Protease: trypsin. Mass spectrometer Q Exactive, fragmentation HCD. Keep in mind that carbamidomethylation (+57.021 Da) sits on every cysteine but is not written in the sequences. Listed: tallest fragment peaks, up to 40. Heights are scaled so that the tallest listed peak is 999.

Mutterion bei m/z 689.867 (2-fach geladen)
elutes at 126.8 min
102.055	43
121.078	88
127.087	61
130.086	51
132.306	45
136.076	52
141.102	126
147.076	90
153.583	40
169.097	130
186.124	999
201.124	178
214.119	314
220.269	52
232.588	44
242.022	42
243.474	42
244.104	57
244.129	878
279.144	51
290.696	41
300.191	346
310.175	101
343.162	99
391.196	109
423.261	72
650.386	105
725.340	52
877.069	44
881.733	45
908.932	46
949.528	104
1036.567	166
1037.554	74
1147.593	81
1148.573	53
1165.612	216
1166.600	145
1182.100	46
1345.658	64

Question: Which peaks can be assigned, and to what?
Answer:
| m/z | ion |
|---|---|
| 310.18 | y2 +YK |
| 423.26 | y3 +L |
| 650.39 | y5 +NI |
| 949.53 | y8 +GEI |
| 1036.57 | y9 +S |
| 1165.61 | y10 +E |
| 214.12 | b2 +NV |
| 343.16 | b3 +E |
| 130.09 | y1-NH3 |
| 1147.59 | y10-H2O |
| 1148.57 | y10-NH3 |
| 186.12 | a2 |
| 102.06 | immonium E |
| 136.08 | immonium Y |

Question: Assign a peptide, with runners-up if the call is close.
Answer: NVESGEINILYK
P(correct): 99%